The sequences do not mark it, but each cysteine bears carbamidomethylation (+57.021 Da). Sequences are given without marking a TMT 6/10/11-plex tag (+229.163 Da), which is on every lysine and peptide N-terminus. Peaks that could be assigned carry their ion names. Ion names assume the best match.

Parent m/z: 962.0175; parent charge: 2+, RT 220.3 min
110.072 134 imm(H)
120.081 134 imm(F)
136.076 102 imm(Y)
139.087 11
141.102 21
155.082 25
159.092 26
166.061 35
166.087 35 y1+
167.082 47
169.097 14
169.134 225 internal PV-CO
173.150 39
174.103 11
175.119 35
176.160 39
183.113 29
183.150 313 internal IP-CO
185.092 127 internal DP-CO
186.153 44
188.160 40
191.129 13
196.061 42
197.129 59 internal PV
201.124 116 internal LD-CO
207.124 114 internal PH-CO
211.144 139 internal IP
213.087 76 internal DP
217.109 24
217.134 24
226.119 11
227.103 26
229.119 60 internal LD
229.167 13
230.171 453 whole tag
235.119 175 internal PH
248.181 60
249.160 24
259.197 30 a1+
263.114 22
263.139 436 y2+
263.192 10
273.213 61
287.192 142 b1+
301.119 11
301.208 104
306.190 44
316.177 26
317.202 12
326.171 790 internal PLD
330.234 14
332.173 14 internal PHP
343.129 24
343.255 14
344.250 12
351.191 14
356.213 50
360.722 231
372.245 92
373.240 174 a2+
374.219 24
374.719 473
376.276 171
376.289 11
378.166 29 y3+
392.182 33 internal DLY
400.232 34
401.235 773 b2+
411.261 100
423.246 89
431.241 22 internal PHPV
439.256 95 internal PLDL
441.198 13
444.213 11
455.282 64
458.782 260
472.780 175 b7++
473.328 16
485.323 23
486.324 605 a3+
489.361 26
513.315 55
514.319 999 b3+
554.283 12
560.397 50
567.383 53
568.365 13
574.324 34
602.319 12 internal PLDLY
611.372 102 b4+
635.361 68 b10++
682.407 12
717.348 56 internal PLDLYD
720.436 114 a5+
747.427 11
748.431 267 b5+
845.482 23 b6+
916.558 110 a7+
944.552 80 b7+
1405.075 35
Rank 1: GNIPHPVPLDLYDPF 99%
Mods: only the fixed ones; Elemental formula: C89[13C]4H136N19[15N]O24; Theoretical neutral mass: 1922.0141 Da; Precursor error: +3.3 ppm; Cleavages seen: 11 of 14; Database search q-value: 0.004; Precursor neutral mass: 1922.020 Da; Termini: one end was not made by the enzyme

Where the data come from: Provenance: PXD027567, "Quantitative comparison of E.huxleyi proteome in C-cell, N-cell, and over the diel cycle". The sample was taken from Emiliania huxleyi. The protease here was trypsin. Instrument: Q Exactive HF, HCD.